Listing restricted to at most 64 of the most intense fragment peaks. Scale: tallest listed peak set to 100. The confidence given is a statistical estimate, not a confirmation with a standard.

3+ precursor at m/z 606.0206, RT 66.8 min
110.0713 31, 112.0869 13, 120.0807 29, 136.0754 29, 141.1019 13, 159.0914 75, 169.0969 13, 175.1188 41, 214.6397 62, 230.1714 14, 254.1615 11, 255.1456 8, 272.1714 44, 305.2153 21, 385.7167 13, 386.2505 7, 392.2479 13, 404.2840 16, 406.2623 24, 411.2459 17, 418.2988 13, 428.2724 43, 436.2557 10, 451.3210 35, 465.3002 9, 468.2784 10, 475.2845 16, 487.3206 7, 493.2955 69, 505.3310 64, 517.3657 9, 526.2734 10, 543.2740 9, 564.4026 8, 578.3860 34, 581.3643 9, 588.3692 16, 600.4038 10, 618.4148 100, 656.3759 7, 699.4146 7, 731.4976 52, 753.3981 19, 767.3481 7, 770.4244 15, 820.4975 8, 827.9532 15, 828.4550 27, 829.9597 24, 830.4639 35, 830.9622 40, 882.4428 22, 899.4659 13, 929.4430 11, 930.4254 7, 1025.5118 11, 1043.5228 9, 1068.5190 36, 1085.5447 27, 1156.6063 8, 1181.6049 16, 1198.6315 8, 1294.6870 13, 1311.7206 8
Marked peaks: 112.0869 (imm(R-NH3)), 159.0914 (imm(W)), 175.1188 (y1), 214.6397 (y3 2+), 254.1615 (y2-H2O), 255.1456 (y2-NH3), 272.1714 (y2), 305.2153 (tag ion), 385.7167 (y6 2+), 406.2623 (b1), 411.2459 (y3-NH3), 428.2724 (y3), 487.3206 (b2-H2O), 505.3310 (b2), 526.2734 (y4-NH3), 543.2740 (y8 2+), 600.4038 (b3-H2O), 618.4148 (b3), 656.3759 (y5), 731.4976 (b4), 753.3981 (y6-NH3), 770.4244 (y6), 882.4428 (y7-NH3), 899.4659 (y7), 1068.5190 (y8-NH3), 1085.5447 (y8), 1181.6049 (y9-NH3), 1198.6315 (y9), 1294.6870 (y10-NH3), 1311.7206 (y10)
Putative peptide: (+304.21)-TVLIWENLDRPR (99%)
Mods: a TMTpro tag on the N-terminus | Chemical formula: C76[13C]7H135N21[15N]2O22 | Calculated monoisotopic mass: 1815.0328 Da | Organism: Homo sapiens | Observed mass: 1815.040 Da | Order not fixed by the main ion series: L8-D9

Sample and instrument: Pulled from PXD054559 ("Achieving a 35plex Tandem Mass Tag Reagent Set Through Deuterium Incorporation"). Sampled organism(s): Homo sapiens. Conditions of this sample: material: cells. Enzymatic digestion was performed using trypsin. Fragmented using HCD.